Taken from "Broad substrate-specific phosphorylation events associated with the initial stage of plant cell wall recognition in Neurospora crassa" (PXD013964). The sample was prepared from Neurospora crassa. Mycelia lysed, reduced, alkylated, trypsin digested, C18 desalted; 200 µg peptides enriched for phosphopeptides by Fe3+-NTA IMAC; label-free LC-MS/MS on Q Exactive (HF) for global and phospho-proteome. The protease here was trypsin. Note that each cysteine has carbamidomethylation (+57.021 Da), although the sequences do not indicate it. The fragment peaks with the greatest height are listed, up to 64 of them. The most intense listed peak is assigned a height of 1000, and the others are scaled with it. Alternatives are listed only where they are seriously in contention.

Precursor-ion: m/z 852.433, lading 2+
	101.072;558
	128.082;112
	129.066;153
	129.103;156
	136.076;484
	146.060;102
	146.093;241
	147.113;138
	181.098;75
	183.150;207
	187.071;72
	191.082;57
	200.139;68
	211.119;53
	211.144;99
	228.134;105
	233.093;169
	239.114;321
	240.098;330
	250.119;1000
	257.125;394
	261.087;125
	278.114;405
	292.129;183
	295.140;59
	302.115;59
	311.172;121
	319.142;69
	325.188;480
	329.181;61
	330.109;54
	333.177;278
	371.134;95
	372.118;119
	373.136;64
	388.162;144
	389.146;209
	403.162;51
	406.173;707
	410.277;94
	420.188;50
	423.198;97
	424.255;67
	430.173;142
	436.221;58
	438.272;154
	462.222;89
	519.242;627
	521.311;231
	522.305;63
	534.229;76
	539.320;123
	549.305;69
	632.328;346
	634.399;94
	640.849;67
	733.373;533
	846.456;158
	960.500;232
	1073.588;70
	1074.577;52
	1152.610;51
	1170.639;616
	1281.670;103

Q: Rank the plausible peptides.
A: NYQQPINITIGEGEK
Conf.: 0.99
Not ruled out: n/a

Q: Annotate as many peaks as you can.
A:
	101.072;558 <immonium Q>
	128.082;112 <unassigned>
	129.066;153 <unassigned>
	129.103;156 <y1-H2O>
	136.076;484 <immonium Y>
	146.060;102 <unassigned>
	146.093;241 <unassigned>
	147.113;138 <y1>
	181.098;75 <unassigned>
	183.150;207 <int PI-CO>
	187.071;72 <int GE>
	191.082;57 <unassigned>
	200.139;68 <int IN-CO>
	211.119;53 <unassigned>
	211.144;99 <int PI>
	228.134;105 <int IN>
	233.093;169 <unassigned>
	239.114;321 <unassigned>
	240.098;330 <unassigned>
	250.119;1000 <a2>
	257.125;394 <int QQ>
	261.087;125 <b2-NH3>
	278.114;405 <b2>
	292.129;183 <int YQ>
	295.140;59 <unassigned>
	302.115;59 <unassigned>
	311.172;121 <int NIT-H2O>
	319.142;69 <unassigned>
	325.188;480 <int PIN>
	329.181;61 <int NIT>
	330.109;54 <unassigned>
	333.177;278 <y3>
	371.134;95 <unassigned>
	372.118;119 <unassigned>
	373.136;64 <int GEGE>
	388.162;144 <b3-H2O>
	389.146;209 <b3-NH3>
	403.162;51 <unassigned>
	406.173;707 <b3>
	410.277;94 <unassigned>
	420.188;50 <int YQQ>
	423.198;97 <unassigned>
	424.255;67 <unassigned>
	430.173;142 <unassigned>
	436.221;58 <unassigned>
	438.272;154 <int PINI>
	462.222;89 <y4>
	519.242;627 <y5>
	521.311;231 <unassigned>
	522.305;63 <unassigned>
	534.229;76 <b4>
	539.320;123 <int PINIT>
	549.305;69 <unassigned>
	632.328;346 <y6>
	634.399;94 <unassigned>
	640.849;67 <y12-H2O++>
	733.373;533 <y7>
	846.456;158 <y8>
	960.500;232 <y9>
	1073.588;70 <y10>
	1074.577;52 <unassigned>
	1152.610;51 <unassigned>
	1170.639;616 <y11>
	1281.670;103 <y12-NH3>

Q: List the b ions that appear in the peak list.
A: b2, b3 and b4.

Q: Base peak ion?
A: That peak, m/z 250.119, is a2: the first 2 residues (NY), charge 1+, minus CO.

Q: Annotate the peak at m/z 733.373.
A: That peak, m/z 733.373, is y7: the last 7 residues (TIGEGEK), charge 1+.